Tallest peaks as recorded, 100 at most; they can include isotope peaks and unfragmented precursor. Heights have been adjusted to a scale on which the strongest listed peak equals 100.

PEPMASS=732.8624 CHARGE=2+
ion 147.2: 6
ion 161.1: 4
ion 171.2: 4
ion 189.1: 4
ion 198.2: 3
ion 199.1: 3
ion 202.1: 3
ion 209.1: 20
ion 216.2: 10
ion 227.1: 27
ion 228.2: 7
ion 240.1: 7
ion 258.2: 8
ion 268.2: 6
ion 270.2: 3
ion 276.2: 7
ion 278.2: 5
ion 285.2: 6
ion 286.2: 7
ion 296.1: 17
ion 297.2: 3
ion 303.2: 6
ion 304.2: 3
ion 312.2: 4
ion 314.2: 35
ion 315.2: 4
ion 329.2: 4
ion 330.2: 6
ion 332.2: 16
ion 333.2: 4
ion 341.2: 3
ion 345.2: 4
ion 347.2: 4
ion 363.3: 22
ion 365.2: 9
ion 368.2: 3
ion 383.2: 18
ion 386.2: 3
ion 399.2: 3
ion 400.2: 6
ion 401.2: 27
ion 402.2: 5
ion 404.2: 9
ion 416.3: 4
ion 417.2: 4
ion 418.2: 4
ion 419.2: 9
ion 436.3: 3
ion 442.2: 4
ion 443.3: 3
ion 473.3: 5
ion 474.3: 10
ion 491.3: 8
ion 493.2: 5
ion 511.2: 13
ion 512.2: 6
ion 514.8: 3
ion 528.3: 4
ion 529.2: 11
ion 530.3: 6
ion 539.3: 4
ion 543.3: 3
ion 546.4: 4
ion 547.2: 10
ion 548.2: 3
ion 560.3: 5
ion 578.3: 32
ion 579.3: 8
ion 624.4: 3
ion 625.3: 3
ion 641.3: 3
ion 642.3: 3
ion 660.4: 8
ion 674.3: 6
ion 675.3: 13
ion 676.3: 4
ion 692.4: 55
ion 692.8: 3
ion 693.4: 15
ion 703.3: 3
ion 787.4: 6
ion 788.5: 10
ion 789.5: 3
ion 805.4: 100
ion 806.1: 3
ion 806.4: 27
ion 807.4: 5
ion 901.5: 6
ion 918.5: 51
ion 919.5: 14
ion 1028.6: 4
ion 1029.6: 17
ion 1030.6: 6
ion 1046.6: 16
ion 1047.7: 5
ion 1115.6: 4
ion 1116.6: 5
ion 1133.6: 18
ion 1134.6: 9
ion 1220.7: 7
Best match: (ac)-TTSSQIINSQSEK
Confidence: almost certain, 99%
Modified residues: acetylation on the N-terminus | Precursor mass error: -0.1 ppm | Cleavages seen: 11 of 12 | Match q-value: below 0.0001 | From protein: DUF4231 domain-containing protein (Tery_0373, Q119I2) | Order not fixed by the main ion series: T1-T2
Peak labels: 805.4: y7 | 692.4: y6 | 918.5: y8 | 314.2: b3-H2O | 578.3: y5 | 227.1: b2-H2O | 401.2: b4-H2O | 363.3: y3 | 1133.6: y10 | 1029.6: y9-NH3 | 332.2: b3 | 1046.6: y9 | 919.5: y8 13C | 675.3: y6-NH3 | 529.2: b5-H2O | 547.2: b5 | 474.3: y4-NH3 | 788.5: y7-NH3 | 419.2: b4 | 1134.6: y10 13C | 579.3: y5 13C | 660.4: b6 | 491.3: y4 | 258.2: y2-H2O | 1220.7: y11 | 276.2: y2 | 147.2: y1 | 1030.6: y9-NH3 13C | 787.4: y7-H2O | 901.5: y8-NH3 | 674.3: y6-H2O | 1047.7: y9 13C | 473.3: y4-H2O | 1116.6: y10-NH3 | 560.3: y5-H2O | 1028.6: y9-H2O | 1115.6: y10-H2O | 676.3: y6-NH3 13C | 345.2: y3-H2O | 548.2: b5 13C | 789.5: y7-NH3 13C

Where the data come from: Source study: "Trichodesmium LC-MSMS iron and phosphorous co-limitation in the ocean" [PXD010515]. The sample under study is from Trichodesmium erythraeum IMS101. Recorded for this sample: strain: IMS101. Protein digestion was performed with trypsin. Instrument: Orbitrap Fusion. Low-resolution MS/MS; allow 0.5 m/z on fragment masses.